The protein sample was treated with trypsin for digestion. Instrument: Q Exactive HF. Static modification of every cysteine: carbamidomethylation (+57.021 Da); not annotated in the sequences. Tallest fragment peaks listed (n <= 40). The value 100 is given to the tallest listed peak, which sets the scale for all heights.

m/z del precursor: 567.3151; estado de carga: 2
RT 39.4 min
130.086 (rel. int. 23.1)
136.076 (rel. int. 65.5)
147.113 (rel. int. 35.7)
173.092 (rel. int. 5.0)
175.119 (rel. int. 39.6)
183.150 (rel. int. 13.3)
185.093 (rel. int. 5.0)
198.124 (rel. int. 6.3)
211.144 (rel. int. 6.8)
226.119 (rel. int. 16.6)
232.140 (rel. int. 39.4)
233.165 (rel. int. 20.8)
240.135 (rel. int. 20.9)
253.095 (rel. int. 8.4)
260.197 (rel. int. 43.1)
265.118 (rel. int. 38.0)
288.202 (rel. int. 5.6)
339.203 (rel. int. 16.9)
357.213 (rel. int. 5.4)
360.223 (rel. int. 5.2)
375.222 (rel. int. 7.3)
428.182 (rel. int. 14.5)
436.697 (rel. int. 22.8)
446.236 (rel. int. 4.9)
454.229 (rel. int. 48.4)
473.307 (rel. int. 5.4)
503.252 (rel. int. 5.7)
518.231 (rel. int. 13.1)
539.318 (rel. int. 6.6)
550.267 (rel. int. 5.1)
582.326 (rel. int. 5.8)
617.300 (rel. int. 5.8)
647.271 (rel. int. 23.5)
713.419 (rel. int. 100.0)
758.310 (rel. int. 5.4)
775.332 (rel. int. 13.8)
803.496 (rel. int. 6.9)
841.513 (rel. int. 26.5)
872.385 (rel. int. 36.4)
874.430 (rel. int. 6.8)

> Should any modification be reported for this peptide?
No reportable modification.

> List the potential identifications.
1) YEKPLQDLK | 0.95

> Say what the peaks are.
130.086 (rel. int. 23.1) [y1-NH3]
136.076 (rel. int. 65.5) [Imm-Y]
147.113 (rel. int. 35.7) [y1]
173.092 (rel. int. 5.0) [?]
175.119 (rel. int. 39.6) [?]
183.150 (rel. int. 13.3) [int PL-CO]
185.093 (rel. int. 5.0) [?]
198.124 (rel. int. 6.3) [?]
211.144 (rel. int. 6.8) [int PL]
226.119 (rel. int. 16.6) [?]
232.140 (rel. int. 39.4) [?]
233.165 (rel. int. 20.8) [?]
240.135 (rel. int. 20.9) [?]
253.095 (rel. int. 8.4) [?]
260.197 (rel. int. 43.1) [y2]
265.118 (rel. int. 38.0) [a2]
288.202 (rel. int. 5.6) [?]
339.203 (rel. int. 16.9) [int PLQ]
357.213 (rel. int. 5.4) [y6²⁺]
360.223 (rel. int. 5.2) [?]
375.222 (rel. int. 7.3) [y3]
428.182 (rel. int. 14.5) [?]
436.697 (rel. int. 22.8) [?]
446.236 (rel. int. 4.9) [?]
454.229 (rel. int. 48.4) [int PLQD]
473.307 (rel. int. 5.4) [?]
503.252 (rel. int. 5.7) [?]
518.231 (rel. int. 13.1) [?]
539.318 (rel. int. 6.6) [?]
550.267 (rel. int. 5.1) [?]
582.326 (rel. int. 5.8) [?]
617.300 (rel. int. 5.8) [?]
647.271 (rel. int. 23.5) [?]
713.419 (rel. int. 100.0) [y6]
758.310 (rel. int. 5.4) [?]
775.332 (rel. int. 13.8) [?]
803.496 (rel. int. 6.9) [?]
841.513 (rel. int. 26.5) [y7]
872.385 (rel. int. 36.4) [?]
874.430 (rel. int. 6.8) [b7]

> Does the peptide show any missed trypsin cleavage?
Missed cleavages: none.

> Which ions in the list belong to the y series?
y1, y2, y3, y6 and y7.

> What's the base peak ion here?
It is y6 at m/z 713.419: the last 6 residues (PLQDLK), charge 1+.